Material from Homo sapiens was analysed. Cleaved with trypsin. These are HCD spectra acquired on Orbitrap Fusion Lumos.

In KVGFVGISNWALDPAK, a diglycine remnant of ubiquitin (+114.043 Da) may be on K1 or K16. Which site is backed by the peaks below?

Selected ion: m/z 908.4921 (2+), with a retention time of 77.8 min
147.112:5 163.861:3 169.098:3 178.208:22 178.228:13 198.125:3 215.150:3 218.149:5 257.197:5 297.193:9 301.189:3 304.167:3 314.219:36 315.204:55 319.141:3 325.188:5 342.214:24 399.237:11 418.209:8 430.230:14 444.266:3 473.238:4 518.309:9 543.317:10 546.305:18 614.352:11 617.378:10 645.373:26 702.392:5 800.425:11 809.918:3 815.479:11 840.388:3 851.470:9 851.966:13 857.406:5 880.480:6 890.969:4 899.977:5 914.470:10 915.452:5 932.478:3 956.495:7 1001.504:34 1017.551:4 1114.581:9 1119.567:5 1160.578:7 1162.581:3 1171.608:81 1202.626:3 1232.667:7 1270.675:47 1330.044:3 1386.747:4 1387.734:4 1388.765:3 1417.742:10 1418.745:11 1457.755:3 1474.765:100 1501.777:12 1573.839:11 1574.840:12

Assigned site K1: K[+114.0429]VGFVGISNWALDPAK. Placement on K1 fits y3 at 315.204, y11 at 1171.608 and y14 at 1474.765; placement on K16 does not.

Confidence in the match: confident, 99%
Peaks accounted for: 1474.765 y14 | 1171.608 y11 | 315.204 y3 | 1270.675 y12 | 314.219 a2 | 1001.504 y9 | 645.373 b5 | 342.214 b2 | 546.305 b4 | 430.230 y4 | 1501.777 b13 | 1574.840 y15 isotope | 800.425 y7 | 1573.839 y15 | 614.352 y6 | 1418.745 y13 isotope | 399.237 b3 | 815.479 b7 | 1417.742 y13 | 617.378 a5 | 914.470 y8 | 543.317 y5 | 518.309 a4 | 1114.581 y10 | 297.193 y3-H2O | 147.112 y1 | 325.188 b2-NH3 | 218.149 y2 | 702.392 b6 | 899.977 precursor-NH3²⁺ | 1386.747 b12 | 304.167 int. VGF | 1457.755 y14-NH3 | 1202.626 b10 | 215.150 a1 | 169.098 int. PA